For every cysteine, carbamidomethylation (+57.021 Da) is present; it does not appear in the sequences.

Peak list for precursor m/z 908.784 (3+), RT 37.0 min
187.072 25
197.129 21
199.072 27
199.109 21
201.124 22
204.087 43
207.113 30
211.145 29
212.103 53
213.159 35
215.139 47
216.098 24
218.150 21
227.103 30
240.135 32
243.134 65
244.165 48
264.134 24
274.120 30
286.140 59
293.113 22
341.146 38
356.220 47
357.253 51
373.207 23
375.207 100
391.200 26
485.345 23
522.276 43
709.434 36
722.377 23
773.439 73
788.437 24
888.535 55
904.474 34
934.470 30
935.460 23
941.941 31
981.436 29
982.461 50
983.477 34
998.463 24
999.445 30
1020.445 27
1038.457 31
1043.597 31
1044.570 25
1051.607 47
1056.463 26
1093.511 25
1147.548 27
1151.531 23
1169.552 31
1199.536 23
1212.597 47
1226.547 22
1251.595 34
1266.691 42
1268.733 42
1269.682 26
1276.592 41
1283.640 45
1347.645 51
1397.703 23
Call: ESPEEHFSLLGTMSQYFQQKPIK, probability 90%
PTMs: none | Theoretical neutral mass: 2723.3265 Da | Backbone bonds with an ion: 9 of 22 | Source protein: Acyl-CoA thioesterase II (M513_01163, A0A085NN45) | Residues: 150-172
Explained peaks:
a3	286.140
y7	888.535
y3	357.253
y8	1051.607
y10	1266.691
b9-H2O	1038.457
b10	1169.552
b2-H2O	199.072
b9	1056.463
y11	1397.703
b10-H2O	1151.531
y4	485.345
b11	1226.547

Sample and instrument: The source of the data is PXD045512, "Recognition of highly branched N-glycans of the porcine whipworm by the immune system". The sample material stems from Trichuris suis. Enzyme used for proteolysis: trypsin. Spectrometer: Q Exactive.